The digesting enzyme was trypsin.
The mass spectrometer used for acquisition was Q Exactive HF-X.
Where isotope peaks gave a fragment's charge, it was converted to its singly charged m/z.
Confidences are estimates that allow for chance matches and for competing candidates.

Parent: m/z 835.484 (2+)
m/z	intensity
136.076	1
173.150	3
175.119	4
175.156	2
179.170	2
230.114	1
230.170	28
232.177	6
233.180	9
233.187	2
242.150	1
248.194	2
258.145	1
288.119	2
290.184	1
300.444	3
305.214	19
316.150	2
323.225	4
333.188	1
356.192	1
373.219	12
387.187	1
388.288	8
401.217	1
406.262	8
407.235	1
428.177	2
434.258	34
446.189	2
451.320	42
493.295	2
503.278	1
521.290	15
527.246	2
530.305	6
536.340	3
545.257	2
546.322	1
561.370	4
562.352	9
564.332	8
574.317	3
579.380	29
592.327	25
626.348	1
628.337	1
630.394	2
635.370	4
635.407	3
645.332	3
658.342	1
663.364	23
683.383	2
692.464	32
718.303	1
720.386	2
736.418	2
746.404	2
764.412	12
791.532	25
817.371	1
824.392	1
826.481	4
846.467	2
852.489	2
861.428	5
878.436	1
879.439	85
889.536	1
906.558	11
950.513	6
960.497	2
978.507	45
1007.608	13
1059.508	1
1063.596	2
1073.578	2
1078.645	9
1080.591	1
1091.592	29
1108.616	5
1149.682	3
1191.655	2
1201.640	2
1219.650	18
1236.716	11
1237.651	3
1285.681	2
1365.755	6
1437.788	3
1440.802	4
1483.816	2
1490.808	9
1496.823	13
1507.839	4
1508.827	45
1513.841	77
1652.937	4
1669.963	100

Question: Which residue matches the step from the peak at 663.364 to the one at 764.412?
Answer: It works out to 101.048, which fits threonine (T) (residue mass 101.048).

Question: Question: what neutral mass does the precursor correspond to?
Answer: The expression (m/z − 1.00728) × 2 evaluates to 1668.953 Da.

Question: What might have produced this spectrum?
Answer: [TMTpro]-ESAATDVLQK[TMTpro] (confidence 0.99)

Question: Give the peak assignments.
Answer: [(230.114, "SAA internal"), (242.150, "LQ internal"), (288.119, "ATD internal"), (305.214, "intact tag"), (316.150, "TDV internal"), (387.187, "ATDV internal"), (406.262, "a1"), (434.258, "b1"), (451.320, "y1"), (493.295, "a2"), (503.278, "b2-H2O"), (521.290, "b2"), (561.370, "y2-H2O"), (562.352, "y2-NH3"), (564.332, "a3"), (574.317, "b3-H2O"), (579.380, "y2"), (592.327, "b3"), (635.370, "a4"), (663.364, "b4"), (692.464, "y3"), (736.418, "a5"), (746.404, "b5-H2O"), (764.412, "b5"), (791.532, "y4"), (826.481, "parent-H2O++"), (861.428, "b6-H2O"), (879.439, "b6"), (889.536, "y5-NH3"), (906.558, "y5"), (950.513, "a7"), (960.497, "b7-H2O"), (978.507, "b7"), (1007.608, "y6"), (1063.596, "a8"), (1073.578, "b8-H2O"), (1078.645, "y7"), (1091.592, "b8"), (1149.682, "y8"), (1191.655, "a9"), (1201.640, "b9-H2O"), (1219.650, "b9"), (1236.716, "y9"), (1669.963, "parent")]

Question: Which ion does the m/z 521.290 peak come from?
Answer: At m/z 521.290: b2, corresponding to the first 2 residues (ES), charge 1+.

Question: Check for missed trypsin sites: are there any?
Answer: None were missed.

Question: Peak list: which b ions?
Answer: b1, b2, b3, b4, b5, b6, b7, b8 and b9.